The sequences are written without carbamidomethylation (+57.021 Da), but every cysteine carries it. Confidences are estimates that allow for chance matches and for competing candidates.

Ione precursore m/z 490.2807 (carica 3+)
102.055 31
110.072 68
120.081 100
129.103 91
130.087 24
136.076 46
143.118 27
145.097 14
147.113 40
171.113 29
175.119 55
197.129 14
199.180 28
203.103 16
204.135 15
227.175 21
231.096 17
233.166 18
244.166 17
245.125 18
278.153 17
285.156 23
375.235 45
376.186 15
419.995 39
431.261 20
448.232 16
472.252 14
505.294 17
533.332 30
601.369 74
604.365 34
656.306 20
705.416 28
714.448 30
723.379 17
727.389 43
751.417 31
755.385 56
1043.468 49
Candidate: KAHFDGVLGINIGK (prob. 90%)
Modified residues: none
Precursor error: +0.3 ppm
Protein match: Dihydroorotate dehydrogenase (quinone) (pyrD, A0A4Q2E839)
Taxon: Enterobacter cloacae
Fragment matches:
110.07,imm H
120.08,imm F
129.10,y1-H2O+
130.09,y1-NH3+
147.11,y1+
204.14,y2+
285.16,GIN internal
431.26,y4+
601.37,y6+
714.45,y7+
727.39,a7+
755.39,b7+

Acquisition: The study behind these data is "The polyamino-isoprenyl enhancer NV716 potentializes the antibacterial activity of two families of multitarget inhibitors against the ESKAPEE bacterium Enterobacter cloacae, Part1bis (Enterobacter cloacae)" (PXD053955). The specimen is from Enterobacter cloacae. Experimental condition: strain: ATCC 23355; material: cell lysate; extract: streptavidin enrichment of click-labelled proteins. Enzyme used for proteolysis: trypsin. MS used: Q Exactive Plus. Where isotope peaks gave a fragment's charge, it was converted to its singly charged m/z.